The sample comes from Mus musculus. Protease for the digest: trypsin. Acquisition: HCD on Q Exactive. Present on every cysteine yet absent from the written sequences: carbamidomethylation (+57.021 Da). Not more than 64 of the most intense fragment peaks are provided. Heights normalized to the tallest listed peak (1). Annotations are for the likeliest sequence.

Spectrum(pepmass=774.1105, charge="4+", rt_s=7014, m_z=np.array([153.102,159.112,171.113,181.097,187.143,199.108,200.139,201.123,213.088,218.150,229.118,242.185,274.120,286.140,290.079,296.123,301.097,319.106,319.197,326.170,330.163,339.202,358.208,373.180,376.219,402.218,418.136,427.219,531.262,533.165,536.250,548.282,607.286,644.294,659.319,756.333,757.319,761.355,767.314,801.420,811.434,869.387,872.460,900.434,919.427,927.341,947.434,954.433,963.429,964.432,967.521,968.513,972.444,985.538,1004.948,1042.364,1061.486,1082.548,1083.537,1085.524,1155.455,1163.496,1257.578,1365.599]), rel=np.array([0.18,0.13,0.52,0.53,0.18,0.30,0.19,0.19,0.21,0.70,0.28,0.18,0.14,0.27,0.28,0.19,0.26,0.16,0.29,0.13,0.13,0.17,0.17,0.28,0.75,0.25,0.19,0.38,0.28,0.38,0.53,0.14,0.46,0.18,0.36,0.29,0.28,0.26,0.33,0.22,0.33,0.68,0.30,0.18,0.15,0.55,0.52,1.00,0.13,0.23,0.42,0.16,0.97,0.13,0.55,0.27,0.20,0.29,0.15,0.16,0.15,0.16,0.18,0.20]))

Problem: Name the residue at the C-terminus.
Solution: K = lysine.

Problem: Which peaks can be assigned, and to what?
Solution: 954.433 (b8-H2O+), 972.444 (b8+), 376.219 (y4+), 218.150 (y2+), 869.387 (y15++), 927.341 (y8+), 1004.948 (y18++), 181.097 (int(PT-H2O)), 536.250 (y5+), 171.113 (int(PT-CO)), 947.434 (y17++), 607.286 (y6+), 533.165 (int(CEQD)), 427.219 (int(DPTL)), 659.319 (b5+), 767.314 (y7+), 199.108 (int(PT)), 756.333 (b6-H2O+), 319.197 (y3+), 290.079 (int(CE)), 229.118 (int(LD)), 757.319 (b6-NH3+), 531.262 (b4+), 373.180 (int(TDR)), 286.140 (int(LDG)), 1042.364 (y9+), 301.097 (int(CGT-H2O)), 761.355 (y13++), 402.218 (b3+), 213.088 (int(DP)), 1365.599 (y12+), 1061.486 (y19++), 201.123 (y2-NH3+), 418.136 (int(CEQ)), 200.139 (y2-H2O+), 1257.578 (b11+), 242.185 (b2+), 358.208 (y4-H2O+), 319.106 (int(CGT)), 1085.524 (b9+), 1155.455 (y10+), 274.120 (int(LC)), 330.163 (b5++)

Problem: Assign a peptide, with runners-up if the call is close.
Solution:
1) KLCEQDPTLDGVTDRPILDCCACGTAK (almost certain)

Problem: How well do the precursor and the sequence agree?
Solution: With a calculated m/z of 774.1082, the error comes to +3.0 ppm.

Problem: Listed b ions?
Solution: b2, b3, b4, b5, b8, b9 and b11.

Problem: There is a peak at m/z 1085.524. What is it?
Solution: m/z 1085.524 represents b9+, namely the first 9 residues (KLCEQDPTL), charge 1+.